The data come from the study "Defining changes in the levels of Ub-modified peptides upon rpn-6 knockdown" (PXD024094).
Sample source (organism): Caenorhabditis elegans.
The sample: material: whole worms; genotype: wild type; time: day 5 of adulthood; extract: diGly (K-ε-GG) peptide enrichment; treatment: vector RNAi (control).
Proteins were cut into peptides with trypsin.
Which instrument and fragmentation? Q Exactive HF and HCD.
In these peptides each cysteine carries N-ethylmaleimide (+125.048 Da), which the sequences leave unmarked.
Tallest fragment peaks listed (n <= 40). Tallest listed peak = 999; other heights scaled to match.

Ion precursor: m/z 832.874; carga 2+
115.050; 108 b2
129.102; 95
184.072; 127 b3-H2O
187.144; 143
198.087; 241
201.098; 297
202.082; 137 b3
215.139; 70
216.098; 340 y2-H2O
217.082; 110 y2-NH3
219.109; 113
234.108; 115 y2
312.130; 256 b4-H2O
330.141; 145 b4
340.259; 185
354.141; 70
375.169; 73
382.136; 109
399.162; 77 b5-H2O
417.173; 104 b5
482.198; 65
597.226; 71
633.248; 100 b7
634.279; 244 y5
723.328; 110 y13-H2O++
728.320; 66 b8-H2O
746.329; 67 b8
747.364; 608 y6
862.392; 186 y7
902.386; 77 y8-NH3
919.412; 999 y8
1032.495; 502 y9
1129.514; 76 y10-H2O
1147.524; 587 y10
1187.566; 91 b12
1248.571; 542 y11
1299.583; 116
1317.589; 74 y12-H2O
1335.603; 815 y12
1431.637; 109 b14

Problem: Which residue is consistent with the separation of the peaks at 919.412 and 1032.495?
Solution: The match is leucine or isoleucine (L/I): gap 113.083, residue mass 113.084.

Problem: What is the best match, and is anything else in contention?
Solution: {"GGSQSTDLGDLRDENT": "confident, 99%"}

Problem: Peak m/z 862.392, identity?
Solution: m/z 862.392 is due to y7, that is, the last 7 residues (DLRDENT), charge 1+.

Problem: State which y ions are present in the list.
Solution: y2, y5, y6, y7, y8, y9, y10, y11 and y12.

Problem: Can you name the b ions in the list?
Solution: b2, b3, b4, b5, b7, b8, b12 and b14.

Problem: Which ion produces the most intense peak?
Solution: For m/z 919.412, the assignment is y8: the last 8 residues (GDLRDENT), charge 1+.